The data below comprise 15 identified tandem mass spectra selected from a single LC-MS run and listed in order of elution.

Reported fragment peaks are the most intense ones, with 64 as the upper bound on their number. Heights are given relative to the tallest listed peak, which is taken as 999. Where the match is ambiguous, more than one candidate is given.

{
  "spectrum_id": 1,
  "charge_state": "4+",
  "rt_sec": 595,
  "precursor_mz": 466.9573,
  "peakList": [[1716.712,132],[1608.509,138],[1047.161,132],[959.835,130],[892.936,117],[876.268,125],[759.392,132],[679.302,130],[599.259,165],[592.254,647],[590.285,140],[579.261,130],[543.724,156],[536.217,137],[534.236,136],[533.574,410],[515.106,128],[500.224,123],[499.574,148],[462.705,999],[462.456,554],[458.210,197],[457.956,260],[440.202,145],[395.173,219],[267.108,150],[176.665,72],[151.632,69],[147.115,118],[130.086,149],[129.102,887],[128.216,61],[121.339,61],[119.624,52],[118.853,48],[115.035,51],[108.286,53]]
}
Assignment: EHTGEKPYQC[Carbamidomethyl]RDC[Carbamidomethyl]GK
Probability correct: 90%
Peaks accounted for: parent-NH3^4 at 462.705; y1-H2O at 129.102; y9^2 at 592.254; parent-H2O^4 at 462.456; y13^3 at 533.574; y9^3 at 395.173; y8^2 at 543.724; b2 at 267.108; y1-NH3 at 130.086; b5-H2O at 536.217; y14^3 at 579.261; y1 at 147.115

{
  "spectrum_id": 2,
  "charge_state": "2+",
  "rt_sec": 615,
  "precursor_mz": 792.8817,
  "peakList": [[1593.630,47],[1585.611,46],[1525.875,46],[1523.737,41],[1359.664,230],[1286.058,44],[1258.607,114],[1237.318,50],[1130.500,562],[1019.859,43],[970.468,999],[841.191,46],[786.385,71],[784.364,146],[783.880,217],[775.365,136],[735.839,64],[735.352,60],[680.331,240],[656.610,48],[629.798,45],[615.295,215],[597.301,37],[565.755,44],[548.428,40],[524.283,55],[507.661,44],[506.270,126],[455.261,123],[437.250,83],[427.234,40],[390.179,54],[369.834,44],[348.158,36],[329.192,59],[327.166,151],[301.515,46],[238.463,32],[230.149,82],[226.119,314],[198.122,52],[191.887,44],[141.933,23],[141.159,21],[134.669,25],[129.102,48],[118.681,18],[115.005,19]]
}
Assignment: PQTKC[Carbamidomethyl]PSGGQSQGPR
Probability correct: 90%
Peaks accounted for: y10 at 970.468; y11 at 1130.500; b2 at 226.119; y13^2 at 680.331; parent-H2O^2 at 783.880; b5 at 615.295; b3 at 327.166; parent-NH3^2 at 784.364; b4 at 455.261; y12 at 1258.607; b4-H2O at 437.250; int(TK) at 230.149; y8 at 786.385; y14-NH3^2 at 735.839; y14-H2O^2 at 735.352; y3 at 329.192; int(TKC[Carbamidomethyl]) at 390.179; a2 at 198.122; y12^2 at 629.798; y11^2 at 565.755

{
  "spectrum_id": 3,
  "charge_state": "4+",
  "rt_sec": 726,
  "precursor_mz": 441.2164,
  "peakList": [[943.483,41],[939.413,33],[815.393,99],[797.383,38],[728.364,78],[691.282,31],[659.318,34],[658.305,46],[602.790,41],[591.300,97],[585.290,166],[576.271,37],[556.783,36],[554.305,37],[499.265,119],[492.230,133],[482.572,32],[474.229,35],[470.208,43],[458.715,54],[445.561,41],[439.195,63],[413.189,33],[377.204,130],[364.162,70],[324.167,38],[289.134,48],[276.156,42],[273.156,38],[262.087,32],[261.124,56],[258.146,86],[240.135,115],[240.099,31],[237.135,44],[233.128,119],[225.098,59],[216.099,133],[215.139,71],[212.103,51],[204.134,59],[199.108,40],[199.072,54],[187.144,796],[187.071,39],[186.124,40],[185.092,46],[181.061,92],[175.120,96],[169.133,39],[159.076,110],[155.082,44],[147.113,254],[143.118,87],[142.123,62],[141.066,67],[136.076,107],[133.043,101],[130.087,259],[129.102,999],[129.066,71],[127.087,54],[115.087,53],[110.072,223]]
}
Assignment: TLSQQTC[Carbamidomethyl]KSHVDTEK
Probability correct: 99%
Peaks accounted for: y1-H2O at 129.102; a2 at 187.144; y1-NH3 at 130.087; y1 at 147.113; imm(H) at 110.072; y4 at 492.230; y3 at 377.204; imm(C(cam)) at 133.043; y7 at 815.393; y5 at 591.300; y2-H2O at 258.146; y6 at 728.364; b2 at 215.139; int(SHVD) at 439.195; y11-NH3^2 at 658.305; y2 at 276.156; y10^2 at 602.790; y8 at 943.483; y7-H2O at 797.383; int(SHV) at 324.167; b8^2 at 474.229

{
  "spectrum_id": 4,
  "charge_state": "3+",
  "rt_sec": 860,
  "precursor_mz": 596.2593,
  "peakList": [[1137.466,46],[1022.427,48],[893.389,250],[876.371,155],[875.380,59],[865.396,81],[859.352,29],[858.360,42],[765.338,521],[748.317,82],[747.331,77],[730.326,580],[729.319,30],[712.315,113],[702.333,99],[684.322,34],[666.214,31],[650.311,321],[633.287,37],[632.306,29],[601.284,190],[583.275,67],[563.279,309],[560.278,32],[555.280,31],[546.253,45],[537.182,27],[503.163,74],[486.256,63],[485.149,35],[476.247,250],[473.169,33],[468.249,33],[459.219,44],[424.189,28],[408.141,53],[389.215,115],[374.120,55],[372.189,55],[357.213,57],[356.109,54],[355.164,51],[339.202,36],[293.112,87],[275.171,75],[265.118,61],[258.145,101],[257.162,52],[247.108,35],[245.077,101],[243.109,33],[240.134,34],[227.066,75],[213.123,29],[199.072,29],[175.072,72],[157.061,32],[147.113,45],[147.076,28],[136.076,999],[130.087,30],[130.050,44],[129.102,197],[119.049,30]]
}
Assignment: KVEEDEYEDSSSNQK
Probability correct: 99%
Peaks accounted for: imm(Y) at 136.076; b6 at 730.326; y7 at 765.338; y6 at 650.311; y5 at 563.279; y4 at 476.247; b7 at 893.389; y1-H2O at 129.102; b5 at 601.284; b7-NH3 at 876.371; y3 at 389.215; b6-H2O at 712.315; y2-NH3 at 258.145; int(ED) at 245.077; a6 at 702.333; int(EY) at 293.112; y7-NH3 at 748.317; a7 at 865.396; y7-H2O at 747.331; y2 at 275.171; int(ED-H2O) at 227.066; int(EEDE) at 503.163; int(SS) at 175.072; b5-H2O at 583.275; b4 at 486.256; int(EY-CO) at 265.118; b7-H2O at 875.380; b3 at 357.213; y3-NH3 at 372.189; int(EED) at 374.120; int(EED-H2O) at 356.109; int(DEY) at 408.141; y2-H2O at 257.162; b8 at 1022.427; b9 at 1137.466; y5-NH3 at 546.253; y1 at 147.113; y4-NH3 at 459.219; y6-NH3 at 633.287; b3-H2O at 339.202; int(NQ) at 243.109; b4-H2O at 468.249; int(SS-H2O) at 157.061; y1-NH3 at 130.087; y6-H2O at 632.306; int(SS-CO) at 147.076; int(EDEY) at 537.182

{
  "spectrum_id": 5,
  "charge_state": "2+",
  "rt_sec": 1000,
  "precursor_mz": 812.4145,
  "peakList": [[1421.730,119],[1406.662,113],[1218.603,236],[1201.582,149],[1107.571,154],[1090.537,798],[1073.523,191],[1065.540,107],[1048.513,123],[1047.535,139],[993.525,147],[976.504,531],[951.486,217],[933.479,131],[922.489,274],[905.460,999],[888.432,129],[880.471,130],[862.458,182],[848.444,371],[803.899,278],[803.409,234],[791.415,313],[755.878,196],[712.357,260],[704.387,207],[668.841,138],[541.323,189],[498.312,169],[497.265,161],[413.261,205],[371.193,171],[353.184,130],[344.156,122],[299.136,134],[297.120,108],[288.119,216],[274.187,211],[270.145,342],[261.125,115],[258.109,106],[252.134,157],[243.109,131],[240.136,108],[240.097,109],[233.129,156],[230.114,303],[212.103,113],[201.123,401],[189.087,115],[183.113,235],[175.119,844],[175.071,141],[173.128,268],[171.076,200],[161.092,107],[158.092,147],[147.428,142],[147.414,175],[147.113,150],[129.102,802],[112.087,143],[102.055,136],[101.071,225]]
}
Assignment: LSSTQNAGGSYQRVR
Probability correct: 99%
Peaks accounted for: y8-NH3 at 905.460; y1 at 175.119; y10-NH3 at 1090.537; y9-NH3 at 976.504; b2 at 201.123; y7-NH3 at 848.444; b3-H2O at 270.145; y6-NH3 at 791.415; int(TQ) at 230.114; parent-NH3^2 at 803.899; y8 at 922.489; a2 at 173.128; y13^2 at 712.357; y11-NH3 at 1218.603; b2-H2O at 183.113; parent-H2O^2 at 803.409; imm(Q) at 101.071; y2 at 274.187; y5-NH3 at 704.387; y3-NH3 at 413.261; int(ST-H2O) at 171.076; y14^2 at 755.878; y4-NH3 at 541.323; b4-H2O at 371.193; y9^2 at 497.265; y10 at 1107.571; y9 at 993.525; y1-NH3 at 158.092; imm(R-NH3) at 112.087; int(SS) at 175.071; y12^2 at 668.841; int(QN) at 243.109; int(TQN) at 344.156; int(ST) at 189.087; int(TQ-H2O) at 212.103; int(ST-CO) at 161.092

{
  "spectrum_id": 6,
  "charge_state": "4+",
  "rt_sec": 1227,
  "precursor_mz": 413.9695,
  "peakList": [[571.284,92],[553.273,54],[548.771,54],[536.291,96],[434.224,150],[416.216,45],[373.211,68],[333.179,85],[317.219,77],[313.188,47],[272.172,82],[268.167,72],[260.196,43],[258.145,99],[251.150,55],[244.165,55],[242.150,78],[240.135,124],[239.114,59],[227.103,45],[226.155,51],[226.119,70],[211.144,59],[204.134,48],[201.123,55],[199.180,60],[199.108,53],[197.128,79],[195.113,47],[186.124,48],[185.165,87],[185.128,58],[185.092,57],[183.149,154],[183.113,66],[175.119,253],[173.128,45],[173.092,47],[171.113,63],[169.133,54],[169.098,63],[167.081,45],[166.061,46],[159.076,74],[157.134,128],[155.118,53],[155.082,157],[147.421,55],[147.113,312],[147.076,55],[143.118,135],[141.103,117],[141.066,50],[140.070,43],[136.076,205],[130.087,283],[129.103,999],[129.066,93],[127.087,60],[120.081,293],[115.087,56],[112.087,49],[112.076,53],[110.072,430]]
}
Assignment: SSGLVLHMRTHTGEK
Probability correct: 90%
Peaks accounted for: y1-H2O at 129.103; imm(H) at 110.072; y1 at 147.113; y1-NH3 at 130.087; y4 at 434.224; y2-H2O at 258.145; y5 at 571.284; y3 at 333.179; a2 at 147.076; y9^2 at 548.771; y5-H2O at 553.273; imm(R-NH3) at 112.087; y4-H2O at 416.216

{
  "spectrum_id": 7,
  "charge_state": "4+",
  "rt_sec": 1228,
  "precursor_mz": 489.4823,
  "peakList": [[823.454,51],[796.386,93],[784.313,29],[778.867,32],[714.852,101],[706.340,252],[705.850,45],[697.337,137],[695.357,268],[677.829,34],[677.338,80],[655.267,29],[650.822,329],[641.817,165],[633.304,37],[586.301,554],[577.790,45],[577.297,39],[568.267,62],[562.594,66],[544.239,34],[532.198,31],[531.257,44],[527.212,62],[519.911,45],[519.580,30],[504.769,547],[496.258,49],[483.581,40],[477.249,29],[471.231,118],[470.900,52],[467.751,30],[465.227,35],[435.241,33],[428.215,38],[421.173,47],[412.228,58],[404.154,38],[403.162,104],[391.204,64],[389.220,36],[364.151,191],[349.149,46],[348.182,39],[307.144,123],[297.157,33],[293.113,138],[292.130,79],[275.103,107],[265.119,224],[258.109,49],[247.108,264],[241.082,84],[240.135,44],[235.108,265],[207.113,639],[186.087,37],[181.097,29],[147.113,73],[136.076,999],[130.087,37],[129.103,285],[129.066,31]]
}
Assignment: AYEYQEYGQKPYKC[Carbamidomethyl]K
Probability correct: 99%
Peaks accounted for: imm(Y) at 136.076; a2 at 207.113; y9^2 at 586.301; y8^2 at 504.769; y10^2 at 650.822; y1-H2O at 129.103; y5 at 695.357; b2 at 235.108; y11-NH3^2 at 706.340; int(YE-CO) at 265.119; b3 at 364.151; y10-H2O^2 at 641.817; int(YE) at 293.113; y2 at 307.144; int(YE-H2O) at 275.103; int(EYQ-H2O) at 403.162; y11^2 at 714.852; y12^2 at 796.386; int(YQ) at 292.130; y1 at 147.113; y9^3 at 391.204; b4 at 527.212; y6^2 at 412.228; y6 at 823.454; int(QE) at 258.109; y8-NH3^2 at 496.258; int(EYQ) at 421.173; int(YGQ) at 349.149; y9-NH3^2 at 577.790; y11-H2O^2 at 705.850; y12^3 at 531.257; y5^2 at 348.182; int(GQ) at 186.087; y1-NH3 at 130.087; int(KPY) at 389.220; y3 at 435.241; b5 at 655.267; int(YGQK) at 477.249; b6 at 784.313

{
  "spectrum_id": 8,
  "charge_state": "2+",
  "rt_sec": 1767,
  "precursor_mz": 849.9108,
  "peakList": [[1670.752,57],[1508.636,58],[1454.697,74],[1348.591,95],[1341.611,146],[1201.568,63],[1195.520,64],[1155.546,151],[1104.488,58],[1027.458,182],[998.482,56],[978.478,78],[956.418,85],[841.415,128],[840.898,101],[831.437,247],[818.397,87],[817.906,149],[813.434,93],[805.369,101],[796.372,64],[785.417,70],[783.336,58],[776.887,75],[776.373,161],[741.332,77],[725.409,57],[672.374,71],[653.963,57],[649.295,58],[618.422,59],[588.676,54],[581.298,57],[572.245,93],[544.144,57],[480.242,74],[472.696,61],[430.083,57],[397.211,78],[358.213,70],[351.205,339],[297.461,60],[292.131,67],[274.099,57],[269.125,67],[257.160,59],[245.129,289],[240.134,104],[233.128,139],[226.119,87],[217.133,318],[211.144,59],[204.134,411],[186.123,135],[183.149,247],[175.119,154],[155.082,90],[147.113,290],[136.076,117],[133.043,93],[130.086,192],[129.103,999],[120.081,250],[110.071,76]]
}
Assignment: FPIGEKANTC[Carbamidomethyl]TEFGK
Probability correct: 99%
Peaks accounted for: y1-H2O at 129.103; y2 at 204.134; y3 at 351.205; a2 at 217.133; y1 at 147.113; b2 at 245.129; imm(F) at 120.081; int(PI-CO) at 183.149; y1-NH3 at 130.086; y9 at 1027.458; y14^2 at 776.373; y10 at 1155.546; y12 at 1341.611; y2-H2O at 186.123; parent-H2O^2 at 840.898; imm(C(cam)) at 133.043; y8 at 956.418; int(PIGE) at 397.211; y6 at 741.332; y13 at 1454.697; y4 at 480.242; b6 at 672.374; b3 at 358.213; b11-H2O at 1201.568; int(PI) at 211.144; y5 at 581.298; b7-H2O at 725.409

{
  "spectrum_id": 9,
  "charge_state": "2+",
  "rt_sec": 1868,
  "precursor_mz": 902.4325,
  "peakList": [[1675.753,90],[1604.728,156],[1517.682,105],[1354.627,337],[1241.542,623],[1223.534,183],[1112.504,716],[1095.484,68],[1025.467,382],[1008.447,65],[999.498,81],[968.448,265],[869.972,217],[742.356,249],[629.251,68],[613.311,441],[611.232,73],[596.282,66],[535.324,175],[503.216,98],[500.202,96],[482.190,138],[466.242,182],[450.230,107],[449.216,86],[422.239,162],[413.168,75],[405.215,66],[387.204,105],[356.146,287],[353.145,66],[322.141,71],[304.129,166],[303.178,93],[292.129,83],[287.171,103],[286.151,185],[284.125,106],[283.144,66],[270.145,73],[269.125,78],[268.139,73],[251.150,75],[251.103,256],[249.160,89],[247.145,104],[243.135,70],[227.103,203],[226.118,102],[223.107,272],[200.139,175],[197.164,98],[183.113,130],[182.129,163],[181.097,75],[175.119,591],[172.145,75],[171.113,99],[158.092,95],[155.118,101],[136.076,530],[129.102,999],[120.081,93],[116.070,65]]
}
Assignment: KASYIESGPEEFYQR
Probability correct: 99%
Peaks accounted for: y9 at 1112.504; y10 at 1241.542; y1 at 175.119; imm(Y) at 136.076; y4 at 613.311; y8 at 1025.467; y11 at 1354.627; int(PEE) at 356.146; int(SY-CO) at 223.107; y7 at 968.448; int(SY) at 251.103; y5 at 742.356; int(PE) at 227.103; y2-NH3 at 286.151; y10-H2O at 1223.534; y3 at 466.242; b2 at 200.139; int(ASY-H2O) at 304.129; b2-H2O at 182.129; a4 at 422.239; y13 at 1604.728; b2-NH3 at 183.113; b4 at 450.230; int(GPE) at 284.125; y12 at 1517.682; b3 at 287.171; int(PEEF) at 503.216; y1-NH3 at 158.092; imm(F) at 120.081; y2 at 303.178; y14 at 1675.753; y3-NH3 at 449.216; int(YQ) at 292.129; int(GPEE) at 413.168; a2 at 172.145; b3-NH3 at 270.145; int(ASY) at 322.141; int(IE) at 243.135; y9-NH3 at 1095.484; b11^2 at 596.282; y8-NH3 at 1008.447

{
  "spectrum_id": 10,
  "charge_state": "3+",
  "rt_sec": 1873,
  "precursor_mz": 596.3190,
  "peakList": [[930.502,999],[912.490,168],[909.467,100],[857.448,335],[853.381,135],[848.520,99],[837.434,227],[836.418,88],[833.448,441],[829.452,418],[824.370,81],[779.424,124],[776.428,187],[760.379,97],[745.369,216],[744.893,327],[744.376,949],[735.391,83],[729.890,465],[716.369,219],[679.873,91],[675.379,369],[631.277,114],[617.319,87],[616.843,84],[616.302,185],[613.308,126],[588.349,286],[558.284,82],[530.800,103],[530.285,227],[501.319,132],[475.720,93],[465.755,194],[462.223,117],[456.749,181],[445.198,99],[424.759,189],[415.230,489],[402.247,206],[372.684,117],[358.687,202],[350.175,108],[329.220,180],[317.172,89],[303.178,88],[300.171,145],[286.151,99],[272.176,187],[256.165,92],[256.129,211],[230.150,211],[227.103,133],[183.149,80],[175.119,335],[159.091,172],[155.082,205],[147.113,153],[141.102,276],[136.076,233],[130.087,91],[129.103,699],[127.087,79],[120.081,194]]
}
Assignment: LWC[Carbamidomethyl]RQIPGTSSVVQR
Probability correct: 99%
Peaks accounted for: y9 at 930.502; y8 at 833.448; a6 at 829.452; y6 at 675.379; b6 at 857.448; y1 at 175.119; y5 at 588.349; y14^2 at 837.434; int(PGT) at 256.129; y3 at 402.247; int(PG) at 155.082; y9^2 at 465.755; a2 at 272.176; y7 at 776.428; b4 at 616.302; y9-H2O^2 at 456.749; imm(W) at 159.091; y9-H2O at 912.490; b2 at 300.171; y4 at 501.319; b5^2 at 372.684; int(WC[Carbamidomethyl]RQ) at 631.277; y2-NH3 at 286.151; int(C[Carbamidomethyl]RQ) at 445.198; y2 at 303.178; y13-H2O^2 at 735.391; int(C[Carbamidomethyl]RQI) at 558.284; int(PG-CO) at 127.087

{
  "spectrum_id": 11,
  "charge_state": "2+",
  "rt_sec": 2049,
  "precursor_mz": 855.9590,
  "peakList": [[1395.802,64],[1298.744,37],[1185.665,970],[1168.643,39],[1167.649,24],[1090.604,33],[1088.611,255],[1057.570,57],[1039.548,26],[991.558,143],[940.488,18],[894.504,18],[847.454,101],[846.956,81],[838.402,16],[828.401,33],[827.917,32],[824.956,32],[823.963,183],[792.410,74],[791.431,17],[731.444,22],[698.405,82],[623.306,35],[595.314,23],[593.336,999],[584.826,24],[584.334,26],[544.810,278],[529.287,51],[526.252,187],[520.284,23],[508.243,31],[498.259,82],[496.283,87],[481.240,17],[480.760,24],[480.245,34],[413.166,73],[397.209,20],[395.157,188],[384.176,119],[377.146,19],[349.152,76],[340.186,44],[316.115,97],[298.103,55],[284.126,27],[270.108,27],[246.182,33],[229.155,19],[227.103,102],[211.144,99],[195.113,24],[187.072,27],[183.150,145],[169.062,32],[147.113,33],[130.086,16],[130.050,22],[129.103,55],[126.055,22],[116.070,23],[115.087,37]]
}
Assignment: EGEPLPPPYSLREVK
Probability correct: 99%
Peaks accounted for: y10^2 at 593.336; y10 at 1185.665; y9^2 at 544.810; y9 at 1088.611; b4-H2O at 395.157; b5 at 526.252; int(PL-CO) at 183.150; y8 at 991.558; int(EP) at 227.103; parent-H2O^2 iso1 at 847.454; int(PL) at 211.144; b3 at 316.115; y8^2 at 496.283; a5 at 498.259; y12^2 at 698.405; parent-H2O^2 at 846.956; b4 at 413.166; y12 at 1395.802; y1-H2O at 129.103; b3-H2O at 298.103; int(EPL) at 340.186; y10-NH3 at 1168.643; y11 at 1298.744; b6 at 623.306; y1 at 147.113; y2 at 246.182; b2-H2O at 169.062; b5-H2O at 508.243; int(GEP) at 284.126; b2 at 187.072; y10-H2O^2 at 584.334; y10-H2O at 1167.649; y10-NH3^2 at 584.826; int(PP) at 195.113; a6 at 595.314; y6 at 731.444; int(GEPL) at 397.209; y2-NH3 at 229.155; y7 at 894.504; y14^2 at 791.431; y1-NH3 at 130.086

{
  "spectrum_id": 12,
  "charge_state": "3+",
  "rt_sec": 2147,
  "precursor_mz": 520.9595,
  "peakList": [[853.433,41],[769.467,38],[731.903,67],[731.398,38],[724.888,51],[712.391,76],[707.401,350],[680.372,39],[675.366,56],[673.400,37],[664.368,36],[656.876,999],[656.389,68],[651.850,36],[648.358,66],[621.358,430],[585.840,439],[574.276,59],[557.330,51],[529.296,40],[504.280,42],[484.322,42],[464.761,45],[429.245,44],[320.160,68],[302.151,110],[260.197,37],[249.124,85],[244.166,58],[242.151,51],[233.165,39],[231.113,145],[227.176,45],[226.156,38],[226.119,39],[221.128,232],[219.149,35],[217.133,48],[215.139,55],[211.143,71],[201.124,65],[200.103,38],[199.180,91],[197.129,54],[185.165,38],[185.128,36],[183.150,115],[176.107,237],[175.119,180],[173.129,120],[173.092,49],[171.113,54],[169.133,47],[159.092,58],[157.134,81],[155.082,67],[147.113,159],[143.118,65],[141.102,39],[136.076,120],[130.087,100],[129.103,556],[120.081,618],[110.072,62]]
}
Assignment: FTAAGAQQLAASLRR
Probability correct: 99%
Peaks accounted for: y13^2 at 656.876; imm(F) at 120.081; y11^2 at 585.840; y12^2 at 621.358; y14^2 at 707.401; a2 at 221.128; y1 at 175.119; b2-H2O at 231.113; int(SL-CO) at 173.129; b3-H2O at 302.151; b2 at 249.124; int(LA-CO) at 157.134; y6-NH3 at 656.389; b3 at 320.160; int(TA-H2O) at 155.082; y13-NH3^2 at 648.358; int(SL) at 201.124; int(QL) at 242.151; y10^2 at 557.330; int(TA) at 173.092; int(AQ) at 200.103; y7-NH3 at 769.467; int(LA) at 185.128

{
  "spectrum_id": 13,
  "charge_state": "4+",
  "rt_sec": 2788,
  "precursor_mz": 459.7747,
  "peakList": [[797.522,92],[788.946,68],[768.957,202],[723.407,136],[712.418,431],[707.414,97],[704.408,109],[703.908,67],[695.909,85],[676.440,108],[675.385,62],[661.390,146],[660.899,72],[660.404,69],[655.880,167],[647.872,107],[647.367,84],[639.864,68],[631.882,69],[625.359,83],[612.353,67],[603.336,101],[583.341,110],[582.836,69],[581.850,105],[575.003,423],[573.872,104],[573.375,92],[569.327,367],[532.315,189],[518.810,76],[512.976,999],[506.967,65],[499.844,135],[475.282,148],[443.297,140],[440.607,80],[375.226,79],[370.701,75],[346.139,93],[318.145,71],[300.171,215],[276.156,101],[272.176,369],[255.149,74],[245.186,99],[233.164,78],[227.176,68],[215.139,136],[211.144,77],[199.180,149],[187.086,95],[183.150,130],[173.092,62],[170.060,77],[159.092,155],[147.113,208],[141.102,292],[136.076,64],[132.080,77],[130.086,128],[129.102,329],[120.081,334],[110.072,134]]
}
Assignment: LWLLLRTSLHEVVEK
Probability correct: 99%
Peaks accounted for: y13^3 at 512.976; y12^2 at 712.418; y14^3 at 575.003; a2 at 272.176; y1-H2O at 129.102; b2 at 300.171; y1 at 147.113; y13^2 at 768.957; y11^2 at 655.880; imm(W) at 159.092; int(LL-CO) at 199.180; y12^3 at 475.282; imm(H) at 110.072; y1-NH3 at 130.086; y12-NH3^2 iso1 at 704.408; y11-NH3^2 iso1 at 647.872; y5 at 603.336; y2 at 276.156; y11-NH3^2 at 647.367; y3 at 375.226; y6^2 at 370.701; int(LL) at 227.176; y12-NH3^2 at 703.908

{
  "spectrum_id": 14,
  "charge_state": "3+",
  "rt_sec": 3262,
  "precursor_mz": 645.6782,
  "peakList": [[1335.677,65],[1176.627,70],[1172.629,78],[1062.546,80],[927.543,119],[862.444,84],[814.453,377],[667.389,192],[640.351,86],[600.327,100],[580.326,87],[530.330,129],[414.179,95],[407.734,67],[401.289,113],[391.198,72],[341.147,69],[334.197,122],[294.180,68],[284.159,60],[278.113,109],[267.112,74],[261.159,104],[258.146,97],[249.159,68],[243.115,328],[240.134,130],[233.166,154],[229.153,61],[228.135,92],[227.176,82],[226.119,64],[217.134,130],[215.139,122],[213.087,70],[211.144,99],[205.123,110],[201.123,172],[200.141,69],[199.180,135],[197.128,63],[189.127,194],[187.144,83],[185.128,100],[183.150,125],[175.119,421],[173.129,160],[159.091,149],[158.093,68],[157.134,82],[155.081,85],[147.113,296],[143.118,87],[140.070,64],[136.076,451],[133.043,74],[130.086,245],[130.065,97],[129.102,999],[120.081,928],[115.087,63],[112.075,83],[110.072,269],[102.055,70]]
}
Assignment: KEQTIYNMIFHELIR
Probability correct: 99%
Peaks accounted for: imm(F) at 120.081; imm(Y) at 136.076; y1 at 175.119; y6 at 814.453; imm(H) at 110.072; y5 at 667.389; b2-H2O at 240.134; y4 at 530.330; y5^2 at 334.197; y7 at 927.543; y3 at 401.289; b5 at 600.327; b2 at 258.146; int(FHE) at 414.179; y9 at 1172.629; int(IYN) at 391.198; imm(E) at 102.055; y1-NH3 at 158.093; y6^2 at 407.734; y10 at 1335.677

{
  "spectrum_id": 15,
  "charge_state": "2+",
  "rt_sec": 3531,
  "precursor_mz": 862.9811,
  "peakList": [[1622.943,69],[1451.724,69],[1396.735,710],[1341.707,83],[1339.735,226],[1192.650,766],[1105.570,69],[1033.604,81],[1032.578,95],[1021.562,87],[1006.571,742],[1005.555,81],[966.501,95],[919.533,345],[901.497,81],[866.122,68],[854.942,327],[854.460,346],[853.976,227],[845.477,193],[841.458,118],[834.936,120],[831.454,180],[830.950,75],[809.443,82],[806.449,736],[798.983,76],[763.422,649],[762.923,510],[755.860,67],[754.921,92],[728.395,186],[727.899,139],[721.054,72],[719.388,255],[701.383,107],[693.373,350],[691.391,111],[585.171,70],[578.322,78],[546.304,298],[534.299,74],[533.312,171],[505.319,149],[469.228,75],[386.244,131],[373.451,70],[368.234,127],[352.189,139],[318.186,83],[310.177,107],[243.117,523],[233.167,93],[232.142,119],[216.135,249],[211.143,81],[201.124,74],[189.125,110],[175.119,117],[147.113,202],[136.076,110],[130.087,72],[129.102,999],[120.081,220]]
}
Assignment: LSKGFWSLLFSNLGR
Probability correct: 99%
Peaks accounted for: y10 at 1192.650; y9 at 1006.571; y7 at 806.449; y12 at 1396.735; y13^2 iso1 at 763.422; y13^2 at 762.923; y6 at 693.373; parent-NH3^2 at 854.460; y8 at 919.533; y5 at 546.304; b6 at 719.388; int(SK) at 216.135; parent-H2O^2 at 853.976; y11 at 1339.735; imm(F) at 120.081; b5 at 533.312; b4 at 386.244; b4-H2O at 368.234; y2 at 232.142; y1 at 175.119; a6 at 691.391; b6-H2O at 701.383; b9 at 1032.578; b8-H2O at 901.497; b2 at 201.124

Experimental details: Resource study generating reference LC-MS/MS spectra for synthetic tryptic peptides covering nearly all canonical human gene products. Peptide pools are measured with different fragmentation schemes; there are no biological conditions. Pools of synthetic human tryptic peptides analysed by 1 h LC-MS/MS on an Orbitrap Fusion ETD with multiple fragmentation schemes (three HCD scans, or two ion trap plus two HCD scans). Experimental condition: run type: standard. Fragmentation was done with HCD. Source: synthetic peptides.